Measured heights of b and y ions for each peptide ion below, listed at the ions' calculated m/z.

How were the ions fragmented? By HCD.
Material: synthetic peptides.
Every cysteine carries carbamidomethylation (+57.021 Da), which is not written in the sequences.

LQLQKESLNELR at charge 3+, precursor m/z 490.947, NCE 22
moz: 175.119 | h: 10 | annotation: y1
moz: 242.150 | h: 310 | annotation: b2
moz: 266.148 | h: 10 | annotation: y4^2
moz: 288.203 | h: 20 | annotation: y2
moz: 355.234 | h: 30 | annotation: b3
moz: 370.719 | h: 10 | annotation: b6^2
moz: 414.235 | h: 20 | annotation: b7^2
moz: 417.246 | h: 30 | annotation: y3
moz: 483.293 | h: 10 | annotation: b4
moz: 494.775 | h: 80 | annotation: y8^2
moz: 531.289 | h: 130 | annotation: y4
moz: 558.804 | h: 110 | annotation: y9^2
moz: 615.346 | h: 999 | annotation: y10^2
moz: 644.373 | h: 30 | annotation: y5
moz: 679.375 | h: 150 | annotation: y11^2
moz: 731.405 | h: 40 | annotation: y6
moz: 827.462 | h: 20 | annotation: b7
moz: 860.447 | h: 40 | annotation: y7
moz: 988.542 | h: 30 | annotation: y8

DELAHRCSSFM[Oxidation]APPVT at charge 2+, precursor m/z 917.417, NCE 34
moz: 110.071 | h: 60 | annotation: immonium H
moz: 219.134 | h: 20 | annotation: y2
moz: 245.077 | h: 110 | annotation: b2
moz: 316.187 | h: 200 | annotation: y3
moz: 358.161 | h: 60 | annotation: b3
moz: 413.239 | h: 999 | annotation: y4
moz: 429.198 | h: 10 | annotation: b4
moz: 484.277 | h: 20 | annotation: y5
moz: 528.730 | h: 60 | annotation: b9^2
moz: 566.257 | h: 30 | annotation: b5
moz: 602.264 | h: 110 | annotation: b10^2
moz: 631.312 | h: 20 | annotation: y6
moz: 634.792 | h: 10 | annotation: y11^2
moz: 675.782 | h: 300 | annotation: b11^2
moz: 703.321 | h: 40 | annotation: y12^2
moz: 711.300 | h: 190 | annotation: b12^2
moz: 722.358 | h: 30 | annotation: b6
moz: 759.827 | h: 50 | annotation: b13^2
moz: 808.353 | h: 10 | annotation: b14^2
moz: 1056.453 | h: 10 | annotation: b9
moz: 1203.521 | h: 30 | annotation: b10
moz: 1350.557 | h: 20 | annotation: b11
moz: 1421.594 | h: 50 | annotation: b12

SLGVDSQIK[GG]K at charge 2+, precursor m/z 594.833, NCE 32
moz: 147.113 | h: 30 | annotation: y1
moz: 201.123 | h: 529 | annotation: b2
moz: 258.145 | h: 679 | annotation: b3
moz: 357.213 | h: 80 | annotation: b4
moz: 359.216 | h: 10 | annotation: y5^2
moz: 389.251 | h: 709 | annotation: y2
moz: 416.730 | h: 30 | annotation: y6^2
moz: 466.264 | h: 60 | annotation: y7^2
moz: 472.240 | h: 40 | annotation: b5
moz: 494.775 | h: 70 | annotation: y8^2
moz: 502.335 | h: 290 | annotation: y3
moz: 551.317 | h: 30 | annotation: y9^2
moz: 630.393 | h: 70 | annotation: y4
moz: 687.331 | h: 20 | annotation: b7
moz: 717.425 | h: 420 | annotation: y5
moz: 800.415 | h: 10 | annotation: b8
moz: 832.452 | h: 999 | annotation: y6
moz: 931.521 | h: 210 | annotation: y7
moz: 988.542 | h: 999 | annotation: y8

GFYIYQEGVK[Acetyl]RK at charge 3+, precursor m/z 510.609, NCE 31
moz: 147.113 | h: 10 | annotation: y1
moz: 205.097 | h: 120 | annotation: b2
moz: 303.214 | h: 40 | annotation: y2
moz: 315.208 | h: 30 | annotation: y5^2
moz: 368.160 | h: 90 | annotation: b3
moz: 379.730 | h: 20 | annotation: y6^2
moz: 443.759 | h: 110 | annotation: y7^2
moz: 473.319 | h: 50 | annotation: y3
moz: 525.291 | h: 999 | annotation: y8^2
moz: 572.388 | h: 20 | annotation: y4
moz: 581.833 | h: 549 | annotation: y9^2
moz: 629.409 | h: 230 | annotation: y5
moz: 663.364 | h: 809 | annotation: y10^2
moz: 758.452 | h: 310 | annotation: y6
moz: 886.510 | h: 230 | annotation: y7
moz: 1049.574 | h: 270 | annotation: y8

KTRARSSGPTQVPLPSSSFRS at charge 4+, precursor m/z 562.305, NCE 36
moz: 106.050 | h: 60 | annotation: y1
moz: 262.151 | h: 20 | annotation: y2
moz: 348.197 | h: 20 | annotation: b10^3
moz: 384.188 | h: 460 | annotation: y7^2
moz: 390.883 | h: 90 | annotation: b11^3
moz: 409.219 | h: 30 | annotation: y3
moz: 422.741 | h: 20 | annotation: b8^2
moz: 423.906 | h: 40 | annotation: b12^3
moz: 456.257 | h: 30 | annotation: b13^3
moz: 489.256 | h: 20 | annotation: y9^2
moz: 496.251 | h: 60 | annotation: y4
moz: 521.791 | h: 150 | annotation: b10^2
moz: 555.313 | h: 10 | annotation: b16^3
moz: 583.283 | h: 160 | annotation: y5
moz: 585.821 | h: 999 | annotation: b11^2
moz: 597.311 | h: 20 | annotation: y17^3
moz: 635.355 | h: 989 | annotation: b12^2
moz: 670.315 | h: 240 | annotation: y6
moz: 683.881 | h: 100 | annotation: b13^2
moz: 714.391 | h: 20 | annotation: b20^3
moz: 740.423 | h: 310 | annotation: b14^2
moz: 767.368 | h: 669 | annotation: y7
moz: 880.452 | h: 30 | annotation: y8
moz: 977.505 | h: 90 | annotation: y9

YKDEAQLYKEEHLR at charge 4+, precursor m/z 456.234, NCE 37
moz: 175.119 | h: 380 | annotation: y1
moz: 213.135 | h: 90 | annotation: y3^2
moz: 288.203 | h: 260 | annotation: y2
moz: 292.166 | h: 170 | annotation: b2
moz: 304.140 | h: 30 | annotation: b5^2
moz: 325.507 | h: 30 | annotation: y7^3
moz: 342.177 | h: 20 | annotation: y5^2
moz: 363.201 | h: 30 | annotation: y8^3
moz: 406.225 | h: 360 | annotation: y6^2
moz: 407.193 | h: 60 | annotation: b3
moz: 425.262 | h: 330 | annotation: y3
moz: 487.756 | h: 280 | annotation: y7^2
moz: 536.235 | h: 60 | annotation: b4
moz: 544.298 | h: 110 | annotation: y8^2
moz: 554.305 | h: 420 | annotation: y4
moz: 607.272 | h: 60 | annotation: b5
moz: 643.846 | h: 60 | annotation: y10^2
moz: 683.347 | h: 999 | annotation: y5
moz: 735.331 | h: 30 | annotation: b6
moz: 765.881 | h: 40 | annotation: y12^2
moz: 811.442 | h: 440 | annotation: y6
moz: 848.415 | h: 20 | annotation: b7
moz: 974.505 | h: 280 | annotation: y7
moz: 1087.589 | h: 70 | annotation: y8
moz: 1215.648 | h: 20 | annotation: y9

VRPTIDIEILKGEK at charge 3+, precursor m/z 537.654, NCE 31
moz: 147.113 | h: 120 | annotation: y1
moz: 256.177 | h: 90 | annotation: b2
moz: 276.155 | h: 10 | annotation: y2
moz: 287.682 | h: 20 | annotation: y5^2
moz: 333.177 | h: 180 | annotation: y3
moz: 341.698 | h: 160 | annotation: b6^2
moz: 344.224 | h: 100 | annotation: y6^2
moz: 398.240 | h: 50 | annotation: b7^2
moz: 408.745 | h: 80 | annotation: y7^2
moz: 454.277 | h: 120 | annotation: b4
moz: 461.272 | h: 210 | annotation: y4
moz: 462.761 | h: 80 | annotation: b8^2
moz: 465.287 | h: 170 | annotation: y8^2
moz: 519.303 | h: 20 | annotation: b9^2
moz: 522.800 | h: 50 | annotation: y9^2
moz: 567.361 | h: 110 | annotation: b5
moz: 574.356 | h: 360 | annotation: y5
moz: 668.403 | h: 20 | annotation: b12^2
moz: 678.393 | h: 60 | annotation: y12^2
moz: 682.388 | h: 999 | annotation: b6
moz: 687.440 | h: 380 | annotation: y6
moz: 732.925 | h: 70 | annotation: b13^2
moz: 795.472 | h: 240 | annotation: b7
moz: 816.483 | h: 330 | annotation: y7
moz: 924.515 | h: 300 | annotation: b8
moz: 929.567 | h: 50 | annotation: y8
moz: 1037.599 | h: 70 | annotation: b9
moz: 1044.594 | h: 50 | annotation: y9
moz: 1150.683 | h: 40 | annotation: b10

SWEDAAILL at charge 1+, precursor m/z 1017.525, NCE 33
moz: 274.119 | h: 999 | annotation: b2
moz: 403.161 | h: 452 | annotation: b3
moz: 518.188 | h: 523 | annotation: b4
moz: 589.225 | h: 500 | annotation: b5
moz: 660.262 | h: 785 | annotation: b6
moz: 773.346 | h: 155 | annotation: b7

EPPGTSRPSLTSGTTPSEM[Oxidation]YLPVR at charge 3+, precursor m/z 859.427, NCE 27
moz: 175.119 | h: 40 | annotation: y1
moz: 227.103 | h: 70 | annotation: b2
moz: 371.240 | h: 370 | annotation: y3
moz: 484.324 | h: 70 | annotation: y4
moz: 554.279 | h: 999 | annotation: y9^2
moz: 604.803 | h: 190 | annotation: y10^2
moz: 605.807 | h: 20 | annotation: b12^2
moz: 647.388 | h: 90 | annotation: y5
moz: 683.837 | h: 10 | annotation: y12^2
moz: 684.841 | h: 20 | annotation: b14^2
moz: 727.353 | h: 40 | annotation: y13^2
moz: 735.365 | h: 50 | annotation: b15^2
moz: 794.423 | h: 70 | annotation: y6
moz: 827.408 | h: 20 | annotation: b17^2
moz: 923.466 | h: 60 | annotation: y7
moz: 926.461 | h: 20 | annotation: y17^2
moz: 1004.512 | h: 180 | annotation: y18^2
moz: 1010.498 | h: 110 | annotation: y8
moz: 1048.028 | h: 30 | annotation: y19^2
moz: 1098.552 | h: 20 | annotation: y20^2
moz: 1103.520 | h: 10 | annotation: b21^2
moz: 1107.550 | h: 999 | annotation: y9
moz: 1123.574 | h: 20 | annotation: b11
moz: 1127.063 | h: 60 | annotation: y21^2
moz: 1175.589 | h: 480 | annotation: y22^2
moz: 1208.598 | h: 100 | annotation: y10
moz: 1210.606 | h: 20 | annotation: b12
moz: 1309.646 | h: 30 | annotation: y11
moz: 1366.667 | h: 40 | annotation: y12
moz: 1368.675 | h: 30 | annotation: b14
moz: 1453.699 | h: 60 | annotation: y13
moz: 1469.723 | h: 50 | annotation: b15

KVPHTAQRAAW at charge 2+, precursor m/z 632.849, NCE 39
moz: 205.097 | h: 60 | annotation: y1
moz: 228.171 | h: 40 | annotation: b2
moz: 276.134 | h: 20 | annotation: y2
moz: 470.741 | h: 430 | annotation: y8^2
moz: 503.272 | h: 40 | annotation: y4
moz: 519.267 | h: 300 | annotation: y9^2
moz: 631.331 | h: 80 | annotation: y5
moz: 702.368 | h: 350 | annotation: y6
moz: 803.416 | h: 999 | annotation: y7
moz: 940.475 | h: 210 | annotation: y8
moz: 1037.528 | h: 460 | annotation: y9
moz: 1136.596 | h: 30 | annotation: y10

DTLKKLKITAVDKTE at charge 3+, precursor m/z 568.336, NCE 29
moz: 148.060 | h: 500 | annotation: y1
moz: 217.082 | h: 400 | annotation: b2
moz: 249.108 | h: 500 | annotation: y2
moz: 377.203 | h: 200 | annotation: y3
moz: 414.271 | h: 599 | annotation: b7^2
moz: 470.813 | h: 999 | annotation: b8^2
moz: 492.230 | h: 400 | annotation: y4
moz: 521.337 | h: 500 | annotation: b9^2
moz: 556.856 | h: 400 | annotation: b10^2
moz: 586.356 | h: 100 | annotation: b5
moz: 591.298 | h: 500 | annotation: y5
moz: 606.390 | h: 300 | annotation: b11^2
moz: 623.374 | h: 300 | annotation: y11^2
moz: 662.336 | h: 599 | annotation: y6
moz: 663.903 | h: 400 | annotation: b12^2
moz: 687.422 | h: 400 | annotation: y12^2
moz: 699.440 | h: 200 | annotation: b6
moz: 727.951 | h: 500 | annotation: b13^2
moz: 743.964 | h: 200 | annotation: y13^2
moz: 763.383 | h: 999 | annotation: y7
moz: 778.475 | h: 200 | annotation: b14^2
moz: 827.535 | h: 100 | annotation: b7
moz: 876.467 | h: 200 | annotation: y8

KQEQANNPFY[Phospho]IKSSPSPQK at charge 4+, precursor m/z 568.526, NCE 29
moz: 147.113 | h: 30 | annotation: y1
moz: 257.161 | h: 20 | annotation: b2
moz: 257.635 | h: 10 | annotation: b4^2
moz: 372.224 | h: 80 | annotation: y3
moz: 386.203 | h: 20 | annotation: b3
moz: 407.196 | h: 90 | annotation: b7^2
moz: 486.906 | h: 470 | annotation: y12^3
moz: 514.262 | h: 100 | annotation: b4
moz: 556.309 | h: 110 | annotation: y5
moz: 585.299 | h: 140 | annotation: b5
moz: 607.794 | h: 100 | annotation: y10^2
moz: 643.341 | h: 50 | annotation: y6
moz: 681.329 | h: 210 | annotation: y11^2
moz: 699.342 | h: 160 | annotation: b6
moz: 729.855 | h: 999 | annotation: y12^2
moz: 786.877 | h: 60 | annotation: y13^2
moz: 813.385 | h: 120 | annotation: b7
moz: 858.468 | h: 20 | annotation: y8
moz: 971.552 | h: 20 | annotation: y9
moz: 1214.582 | h: 20 | annotation: y10

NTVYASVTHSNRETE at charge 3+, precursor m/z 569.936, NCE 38
moz: 148.060 | h: 285 | annotation: y1
moz: 216.098 | h: 604 | annotation: b2
moz: 249.108 | h: 77 | annotation: y2
moz: 315.166 | h: 110 | annotation: b3
moz: 436.696 | h: 538 | annotation: y7^2
moz: 487.220 | h: 439 | annotation: y8^2
moz: 534.252 | h: 77 | annotation: y4
moz: 536.755 | h: 88 | annotation: y9^2
moz: 549.267 | h: 44 | annotation: b5
moz: 580.271 | h: 395 | annotation: y10^2
moz: 615.789 | h: 384 | annotation: y11^2
moz: 648.295 | h: 220 | annotation: y5
moz: 697.321 | h: 428 | annotation: y12^2
moz: 735.327 | h: 999 | annotation: y6
moz: 746.855 | h: 55 | annotation: y13^2
moz: 872.386 | h: 714 | annotation: y7
moz: 973.433 | h: 845 | annotation: y8
moz: 1072.502 | h: 176 | annotation: y9
moz: 1159.534 | h: 318 | annotation: y10
moz: 1230.571 | h: 198 | annotation: y11
moz: 1393.634 | h: 33 | annotation: y12

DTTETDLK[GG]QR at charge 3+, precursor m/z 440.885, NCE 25
moz: 175.119 | h: 230 | annotation: y1
moz: 217.082 | h: 609 | annotation: b2
moz: 273.161 | h: 160 | annotation: y3^2
moz: 303.178 | h: 999 | annotation: y2
moz: 329.703 | h: 340 | annotation: y4^2
moz: 387.217 | h: 100 | annotation: y5^2
moz: 437.741 | h: 509 | annotation: y6^2
moz: 447.172 | h: 140 | annotation: b4
moz: 502.262 | h: 250 | annotation: y7^2
moz: 545.315 | h: 849 | annotation: y3
moz: 548.220 | h: 30 | annotation: b5
moz: 552.786 | h: 979 | annotation: y8^2
moz: 603.310 | h: 70 | annotation: y9^2
moz: 658.399 | h: 300 | annotation: y4
moz: 663.247 | h: 60 | annotation: b6
moz: 773.426 | h: 350 | annotation: y5
moz: 776.331 | h: 20 | annotation: b7
moz: 874.474 | h: 899 | annotation: y6
moz: 1003.517 | h: 50 | annotation: y7